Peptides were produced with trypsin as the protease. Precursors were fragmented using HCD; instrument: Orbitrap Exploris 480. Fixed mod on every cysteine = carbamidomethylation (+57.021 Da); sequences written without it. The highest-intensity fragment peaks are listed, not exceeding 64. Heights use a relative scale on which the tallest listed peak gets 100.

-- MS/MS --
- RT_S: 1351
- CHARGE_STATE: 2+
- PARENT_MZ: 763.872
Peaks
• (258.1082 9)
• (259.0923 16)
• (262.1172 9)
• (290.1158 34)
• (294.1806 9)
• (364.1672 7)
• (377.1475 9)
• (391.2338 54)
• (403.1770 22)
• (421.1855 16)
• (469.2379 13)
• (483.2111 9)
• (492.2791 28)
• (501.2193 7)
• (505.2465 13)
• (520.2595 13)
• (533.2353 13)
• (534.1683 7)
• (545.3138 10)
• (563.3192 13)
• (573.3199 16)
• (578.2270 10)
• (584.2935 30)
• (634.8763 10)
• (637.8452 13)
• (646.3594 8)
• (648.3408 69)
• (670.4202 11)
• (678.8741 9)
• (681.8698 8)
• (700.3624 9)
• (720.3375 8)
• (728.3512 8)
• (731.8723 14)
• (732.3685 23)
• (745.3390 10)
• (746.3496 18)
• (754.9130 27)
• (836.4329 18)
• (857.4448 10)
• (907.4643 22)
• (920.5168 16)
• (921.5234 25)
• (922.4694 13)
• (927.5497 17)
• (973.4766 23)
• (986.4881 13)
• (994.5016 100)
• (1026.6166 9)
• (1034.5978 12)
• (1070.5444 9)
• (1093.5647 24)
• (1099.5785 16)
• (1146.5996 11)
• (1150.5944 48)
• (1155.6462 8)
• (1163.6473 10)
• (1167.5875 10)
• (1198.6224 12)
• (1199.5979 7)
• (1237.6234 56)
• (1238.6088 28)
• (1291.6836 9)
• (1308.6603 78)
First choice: SMASGVSACLATPFK (prob. 0.99)
PTMs: only the fixed ones
Theoretical neutral mass: 1525.7269 Da
Intensity explained: 44%
Bond coverage: 11 of 14
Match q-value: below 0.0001
Measured neutral mass: 1525.729 Da
Order taken from the database: S1-M2, C9-L10, F14-K15
Fragment assignments: {"y9": 994.5016, "y13": 1308.6603, "y12": 1237.6234, "y3": 391.2338, "y11": 1150.5944, "b3": 290.1158, "y4": 492.2791, "y10": 1093.5647, "y8": 907.4643, "y7": 836.4329, "b6": 533.2353, "a6": 505.2465, "y5": 563.3192, "y5-18": 545.3138, "b4": 377.1475, "y2": 294.1806, "a3": 262.1172}